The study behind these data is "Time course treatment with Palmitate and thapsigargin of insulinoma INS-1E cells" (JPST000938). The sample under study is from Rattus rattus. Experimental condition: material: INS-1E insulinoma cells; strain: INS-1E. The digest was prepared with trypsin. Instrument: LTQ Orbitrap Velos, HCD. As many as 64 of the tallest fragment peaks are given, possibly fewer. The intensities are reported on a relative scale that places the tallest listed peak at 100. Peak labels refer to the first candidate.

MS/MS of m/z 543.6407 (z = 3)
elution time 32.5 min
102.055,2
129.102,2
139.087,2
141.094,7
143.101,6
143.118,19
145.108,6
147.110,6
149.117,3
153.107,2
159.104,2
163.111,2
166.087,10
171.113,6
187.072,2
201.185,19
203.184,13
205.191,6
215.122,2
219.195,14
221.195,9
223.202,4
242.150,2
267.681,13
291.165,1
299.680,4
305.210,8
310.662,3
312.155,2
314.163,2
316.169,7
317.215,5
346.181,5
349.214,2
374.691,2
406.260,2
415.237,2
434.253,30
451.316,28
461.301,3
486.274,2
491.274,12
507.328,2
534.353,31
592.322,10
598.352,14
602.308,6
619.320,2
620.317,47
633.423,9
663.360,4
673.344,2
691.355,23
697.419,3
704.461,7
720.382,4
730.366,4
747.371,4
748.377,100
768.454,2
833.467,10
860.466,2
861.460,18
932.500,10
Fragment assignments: 102.055: imm(E) | 143.118: int. GI-CO | 171.113: int. GI | 187.072: int. GE | 242.150: int. AGI | 267.681: y2-CH4SO++ | 291.165: y2-NH3++ | 299.680: y2++ | 305.210: whole tag | 317.215: y3-CH4SO++ | 349.214: y3++ | 406.260: a1 | 434.253: b1 | 451.316: y1 | 491.274: b2 | 534.353: y2-CH4SO | 592.322: a3 | 598.352: y2 | 602.308: b3-H2O | 620.317: b3 | 633.423: y3-CH4SO | 663.360: a4 | 673.344: b4-H2O | 691.355: b4 | 697.419: y3 | 704.461: y4-CH4SO | 720.382: a5 | 730.366: b5-H2O | 748.377: b5 | 768.454: y4 | 833.467: a6 | 861.460: b6 | 932.500: b7
Possible peptides:
1. (+304.21)-EGEAGIAVM(+15.99)K(+304.21)	0.99
Elemental formula: C56[13C]14H121N17[15N]2O22S
Precursor error: -3.8 ppm
Explained intensity: 74%
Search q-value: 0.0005
Measured neutral mass: 1627.900 Da
Stretches of unproven order: none